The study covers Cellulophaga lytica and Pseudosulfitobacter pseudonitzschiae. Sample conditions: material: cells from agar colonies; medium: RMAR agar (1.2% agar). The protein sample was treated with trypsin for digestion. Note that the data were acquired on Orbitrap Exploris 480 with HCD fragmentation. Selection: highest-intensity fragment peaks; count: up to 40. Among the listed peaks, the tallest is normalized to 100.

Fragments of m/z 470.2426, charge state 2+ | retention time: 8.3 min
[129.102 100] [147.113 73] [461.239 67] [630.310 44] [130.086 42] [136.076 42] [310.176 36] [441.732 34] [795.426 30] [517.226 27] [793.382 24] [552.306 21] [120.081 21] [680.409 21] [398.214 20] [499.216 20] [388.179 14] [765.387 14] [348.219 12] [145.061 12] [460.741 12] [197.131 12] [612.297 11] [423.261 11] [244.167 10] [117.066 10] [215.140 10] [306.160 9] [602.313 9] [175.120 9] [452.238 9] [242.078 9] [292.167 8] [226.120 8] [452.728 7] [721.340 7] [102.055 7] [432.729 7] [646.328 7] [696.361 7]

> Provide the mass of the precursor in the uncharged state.
M = (m/z − 1.00728) × 2 = 938.471 Da.

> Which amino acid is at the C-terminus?
Lysine (K).

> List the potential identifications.
GSDKEIYK
Estimated confidence: very strong

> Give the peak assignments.
129.102 is y1-H2O, 147.113 is y1, 461.239 is parent-H2O 2+, 630.310 is b6, 130.086 is y1-NH3, 136.076 is immonium Y, 310.176 is y2, 441.732 is y7 2+, 795.426 is y6, 517.226 is b5, 552.306 is y4, 398.214 is y6 2+, 499.216 is b5-H2O, 388.179 is b4, 145.061 is b2, 612.297 is b6-H2O, 423.261 is y3, 117.066 is a2, 602.313 is a6, 242.078 is b3-H2O, 292.167 is y2-H2O, 102.055 is immonium E, 432.729 is y7-H2O 2+

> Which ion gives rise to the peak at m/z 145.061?
Peak m/z 145.061 -> b2: the first 2 residues (GS), charge 1+.

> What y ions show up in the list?
y1, y2, y3, y4, y6 and y7.

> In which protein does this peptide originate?
Amidophosphoribosyltransferase (Celly_1248, F0RGP7, Cellulophaga lytica), residues 330 to 337.